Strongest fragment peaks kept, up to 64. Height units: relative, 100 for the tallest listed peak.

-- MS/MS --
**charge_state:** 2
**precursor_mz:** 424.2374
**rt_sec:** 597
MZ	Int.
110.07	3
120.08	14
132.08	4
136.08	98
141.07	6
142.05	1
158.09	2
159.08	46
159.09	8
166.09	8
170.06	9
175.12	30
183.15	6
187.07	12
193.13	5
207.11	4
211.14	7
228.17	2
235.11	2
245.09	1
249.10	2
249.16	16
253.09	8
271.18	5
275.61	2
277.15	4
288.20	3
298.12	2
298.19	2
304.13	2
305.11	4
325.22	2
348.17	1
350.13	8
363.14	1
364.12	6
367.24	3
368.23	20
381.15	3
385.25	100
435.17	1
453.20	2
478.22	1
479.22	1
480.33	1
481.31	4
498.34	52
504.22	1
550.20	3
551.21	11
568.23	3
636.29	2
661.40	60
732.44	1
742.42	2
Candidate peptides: {"DAYLPLR": "almost certain, 98%"}
Modifications: none; Chemical formula: C39H62N10O11; Theoretical neutral mass: 846.4600 Da; Backbone bonds with an ion: 6 of 6; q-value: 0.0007; Observed mass: 846.460 Da; Residues the ladder does not order: none
Ion assignments: imm Y (136.08), y1-NH3 (158.09), a2 (159.08), y1 (175.12), internal-LP-CO (183.15), b2 (187.07), internal-AY-CO (207.11), internal-LP (211.14), internal-AY (235.11), internal-YL-CO (249.16), y2-NH3 (271.18), internal-YL (277.15), y2 (288.20), b3 (350.13), y3-H2O (367.24), y3-NH3 (368.23), y3 (385.25), y4-H2O (480.33), y4-NH3 (481.31), y4 (498.34), y5 (661.40), y6 (732.44)

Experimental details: The data also served to build spectral libraries for DIA and PRM assays of SARS-CoV-2 proteins. The peptides come from proteins digested with trypsin. The measurements were made on Orbitrap Fusion Lumos.